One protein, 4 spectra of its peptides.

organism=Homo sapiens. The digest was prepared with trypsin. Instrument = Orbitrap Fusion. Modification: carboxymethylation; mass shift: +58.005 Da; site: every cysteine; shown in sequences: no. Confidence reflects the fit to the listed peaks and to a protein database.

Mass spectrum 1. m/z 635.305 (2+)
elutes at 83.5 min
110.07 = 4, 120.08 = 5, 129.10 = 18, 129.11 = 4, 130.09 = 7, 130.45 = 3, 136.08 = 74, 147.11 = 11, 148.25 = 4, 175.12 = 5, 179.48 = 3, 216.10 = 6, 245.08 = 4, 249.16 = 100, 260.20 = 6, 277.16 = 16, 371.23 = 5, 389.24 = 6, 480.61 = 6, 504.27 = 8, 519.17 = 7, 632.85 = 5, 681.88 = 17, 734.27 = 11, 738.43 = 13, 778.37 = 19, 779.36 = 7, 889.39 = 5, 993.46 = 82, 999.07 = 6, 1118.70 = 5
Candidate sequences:
#1 YISQCIDEIK, 0.99
Annotation:
ion	m/z
a_2	249.16
y_8	993.46
Y immonium	136.08
y_6	778.37
y_1-18	129.10
b_2	277.16
y_1	147.11
y_4	504.27
y_1-17	130.09
y_2	260.20
int. SQ	216.10
y_3	389.24
y_7-17	889.39
y_3-18	371.23
int. DE	245.08

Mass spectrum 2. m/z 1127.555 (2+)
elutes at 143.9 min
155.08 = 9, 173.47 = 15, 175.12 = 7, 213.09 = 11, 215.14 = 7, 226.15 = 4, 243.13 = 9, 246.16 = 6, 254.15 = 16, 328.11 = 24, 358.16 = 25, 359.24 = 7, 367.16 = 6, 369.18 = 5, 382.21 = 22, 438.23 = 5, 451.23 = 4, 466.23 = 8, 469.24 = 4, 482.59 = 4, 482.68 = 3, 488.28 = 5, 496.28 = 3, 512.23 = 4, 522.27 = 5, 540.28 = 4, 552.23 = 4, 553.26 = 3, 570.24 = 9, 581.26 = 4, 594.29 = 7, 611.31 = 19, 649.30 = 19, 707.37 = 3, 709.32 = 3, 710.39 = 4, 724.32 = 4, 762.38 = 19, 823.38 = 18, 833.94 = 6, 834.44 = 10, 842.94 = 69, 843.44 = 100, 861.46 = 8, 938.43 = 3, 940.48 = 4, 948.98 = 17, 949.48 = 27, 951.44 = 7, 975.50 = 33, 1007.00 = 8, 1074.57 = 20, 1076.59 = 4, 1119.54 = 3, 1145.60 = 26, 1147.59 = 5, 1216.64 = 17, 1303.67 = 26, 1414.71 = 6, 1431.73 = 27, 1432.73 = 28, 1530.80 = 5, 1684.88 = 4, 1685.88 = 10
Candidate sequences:
#1 LEDPDPGVQSAAVNVICELAR, 0.99
Annotation:
ion	m/z
y_7-18	843.44
y_16^2+	842.94
y_8	975.50
y_13 M+1	1432.73
y_13	1431.73
y_18^2+ M+1	949.48
y_12	1303.67
y_10	1145.60
b_3	358.16
int. DPD	328.11
int. PGVQ	382.21
y_9	1074.57
y_6	762.38
y_5	649.30
b_8	823.38
y_18^2+	948.98
y_11	1216.64
int. PGV	254.15
int. DP	213.09
y_16-17^2+	834.44
int. PG	155.08
b_5	570.24
b_2	243.13
y_7	861.46
int. PDPGV	466.23
int. PDPGVQ	594.29
y_3	359.24
a_2	215.14
b_9	951.44
y_1	175.12
y_13-17	1414.71
y_2	246.16
y_16-18^2+	833.94
int. PDPG	367.16
y_4	488.28
y_14	1530.80
int. DPGV	369.18
y_18-17^2+	940.48
int. PGVQS	469.24
y_16	1684.88
int. PGVQSA	540.28
b_5-18	552.23
b_7	724.32

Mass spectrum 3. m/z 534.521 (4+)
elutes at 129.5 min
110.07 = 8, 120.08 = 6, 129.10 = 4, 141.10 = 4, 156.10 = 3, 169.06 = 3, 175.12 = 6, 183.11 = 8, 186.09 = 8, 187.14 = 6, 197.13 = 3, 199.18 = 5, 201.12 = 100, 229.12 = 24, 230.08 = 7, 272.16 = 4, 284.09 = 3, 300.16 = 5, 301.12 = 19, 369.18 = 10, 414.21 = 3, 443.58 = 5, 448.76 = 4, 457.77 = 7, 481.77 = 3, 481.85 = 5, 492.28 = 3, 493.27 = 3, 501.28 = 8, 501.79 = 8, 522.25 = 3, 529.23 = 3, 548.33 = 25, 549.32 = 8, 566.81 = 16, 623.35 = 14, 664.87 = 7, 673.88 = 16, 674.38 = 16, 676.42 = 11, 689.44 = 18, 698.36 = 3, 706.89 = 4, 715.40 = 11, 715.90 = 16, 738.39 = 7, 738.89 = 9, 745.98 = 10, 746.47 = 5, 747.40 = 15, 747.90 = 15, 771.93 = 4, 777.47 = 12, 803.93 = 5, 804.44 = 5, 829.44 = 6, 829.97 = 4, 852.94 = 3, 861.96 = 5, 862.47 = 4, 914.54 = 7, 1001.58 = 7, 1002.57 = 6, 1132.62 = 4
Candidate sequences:
#1 DLANDIM[Oxidation]TLMSHTKPYIR, 0.99
Annotation:
ion	m/z
a_2	201.12
y_4	548.33
b_2	229.12
int. AND	301.12
y_11^2+ M+1	674.38
y_11^2+	673.88
y_12-64^2+ M+1	715.90
y_9^2+	566.81
y_12^2+ M+1	747.90
y_12^2+	747.40
y_10^2+	623.35
y_6	777.47
y_12-64^2+	715.40
y_5	676.42
y_12-17^2+	738.89
int. AN	186.09
H immonium	110.07
y_8^2+ M+1	501.79
y_8^2+	501.28
y_7^2+	457.77
y_8	1001.58
y_12-18^2+	738.39
y_11-18^2+	664.87
y_7	914.54
int. ND	230.08
y_1	175.12
b_3	300.16
y_13^2+	803.93
y_9	1132.62
y_7-18^2+	448.76
a_3	272.16
b_5	529.23
y_14-17^2+	852.94
y_8-18^2+	492.28
b_4	414.21

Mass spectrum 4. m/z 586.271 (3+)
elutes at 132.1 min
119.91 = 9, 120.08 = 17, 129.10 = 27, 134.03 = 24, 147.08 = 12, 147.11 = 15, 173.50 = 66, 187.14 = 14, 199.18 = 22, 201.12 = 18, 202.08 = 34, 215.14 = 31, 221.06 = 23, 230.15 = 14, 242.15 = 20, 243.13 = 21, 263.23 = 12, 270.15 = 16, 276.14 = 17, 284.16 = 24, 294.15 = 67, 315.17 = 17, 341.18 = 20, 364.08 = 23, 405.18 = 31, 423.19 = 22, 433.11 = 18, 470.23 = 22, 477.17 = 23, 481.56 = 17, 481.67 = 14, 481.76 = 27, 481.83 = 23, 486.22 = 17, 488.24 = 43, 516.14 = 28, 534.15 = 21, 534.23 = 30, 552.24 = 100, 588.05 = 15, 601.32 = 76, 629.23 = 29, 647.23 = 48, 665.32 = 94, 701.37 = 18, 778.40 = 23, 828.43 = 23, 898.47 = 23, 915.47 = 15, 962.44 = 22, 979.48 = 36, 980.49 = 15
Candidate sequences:
#1 CSDSTLLSNLLEEM[Oxidation]K, 0.99
Annotation:
ion	m/z
y_4	552.24
y_5	665.32
y_5-64	601.32
y_2	294.15
b_6-18	647.23
y_4-64	488.24
y_8	979.48
int. SN	202.08
y_3-18	405.18
int. TL	215.14
y_4-18	534.23
y_1-18	129.10
a_1	134.03
a_2	221.06
b_3	364.08
y_6	778.40
y_8-17	962.44
y_3	423.19
b_5-18	534.15
int. LE	243.13
int. LS	201.12
b_4-18	433.11
y_2-18	276.14
int. LSN	315.17
y_1	147.11
y_2-64	230.15
int. TL-28	187.14

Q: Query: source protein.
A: AP-3 complex subunit delta-1 (AP3D1, O14617).

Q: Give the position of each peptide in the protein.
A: YISQCIDEIK (35-44), DLANDIMTLMSHTKPYIR (146-163), LEDPDPGVQSAAVNVICELAR (192-212), CSDSTLLSNLLEEMK (1133-1147).

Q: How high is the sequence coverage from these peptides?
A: 6%, that is 64 of 1153 residues.